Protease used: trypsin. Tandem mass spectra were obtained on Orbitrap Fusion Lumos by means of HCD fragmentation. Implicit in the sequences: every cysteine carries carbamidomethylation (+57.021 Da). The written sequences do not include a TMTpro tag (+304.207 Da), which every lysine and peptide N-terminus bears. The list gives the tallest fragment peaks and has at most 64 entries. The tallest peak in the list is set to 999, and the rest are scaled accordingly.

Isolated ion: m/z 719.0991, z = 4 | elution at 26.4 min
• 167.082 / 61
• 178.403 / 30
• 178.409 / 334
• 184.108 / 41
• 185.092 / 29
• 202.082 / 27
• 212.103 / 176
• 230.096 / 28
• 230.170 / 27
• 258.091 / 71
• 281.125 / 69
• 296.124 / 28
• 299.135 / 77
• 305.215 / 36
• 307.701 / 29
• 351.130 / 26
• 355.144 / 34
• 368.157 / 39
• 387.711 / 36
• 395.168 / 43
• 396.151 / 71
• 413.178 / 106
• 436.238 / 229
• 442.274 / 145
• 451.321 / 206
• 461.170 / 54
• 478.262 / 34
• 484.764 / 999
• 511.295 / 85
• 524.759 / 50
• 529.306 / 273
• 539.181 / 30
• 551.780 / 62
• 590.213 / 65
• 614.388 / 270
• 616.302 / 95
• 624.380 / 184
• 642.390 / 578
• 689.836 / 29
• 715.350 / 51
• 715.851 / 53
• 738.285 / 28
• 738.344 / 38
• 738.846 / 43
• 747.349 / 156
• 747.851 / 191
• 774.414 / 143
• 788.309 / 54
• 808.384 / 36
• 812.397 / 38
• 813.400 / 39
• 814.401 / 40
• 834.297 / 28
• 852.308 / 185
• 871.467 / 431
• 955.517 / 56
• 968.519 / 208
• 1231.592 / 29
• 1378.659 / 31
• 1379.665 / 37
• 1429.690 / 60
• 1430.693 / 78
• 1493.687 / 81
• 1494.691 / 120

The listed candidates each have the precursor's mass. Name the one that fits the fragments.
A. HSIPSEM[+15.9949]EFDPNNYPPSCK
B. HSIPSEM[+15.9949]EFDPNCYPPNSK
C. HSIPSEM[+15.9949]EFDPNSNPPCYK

C, HSIPSEM[+15.9949]EFDPNSNPPCYK. b and y ions matched: 13 for A, 13 for B and 20 for C.

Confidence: 0.99
Identified fragments: 484.76: y5++ | 642.39: b3 | 871.47: y4 | 529.31: b2 | 614.39: y2 | 436.24: y4++ | 968.52: y5 | 451.32: y1 | 747.85: b10++ iso1 | 624.38: b3-H2O | 212.10: int. PN | 747.35: b10++ | 442.27: b1 | 774.41: y3 | 1494.69: b10 iso1 | 413.18: int. PNSN | 616.30: b8++ | 511.30: b2-H2O | 1493.69: b10 | 1430.69: b10-CH4SO iso1 | 299.14: int. PNS | 258.09: int. PC | 281.13: int. PNS-H2O | 590.21: int. PSEM[+15.9949]E | 551.78: b7++ | 167.08: int. PS-H2O | 1429.69: b10-CH4SO | 955.52: b6 | 461.17: int. PSEM[+15.9949] | 738.85: b10-H2O++ iso1 | 184.11: int. PN-CO | 738.34: b10-H2O++ | 1379.67: b9 iso1 | 387.71: y3++ | 305.22: tag ion | 355.14: int. PPC | 478.26: b6++ | 1378.66: b9 | 539.18: int. M[+15.9949]EFD | 185.09: int. PS | 689.84: b9++ | 1231.59: b8 | 230.10: int. PC-CO | 202.08: int. NS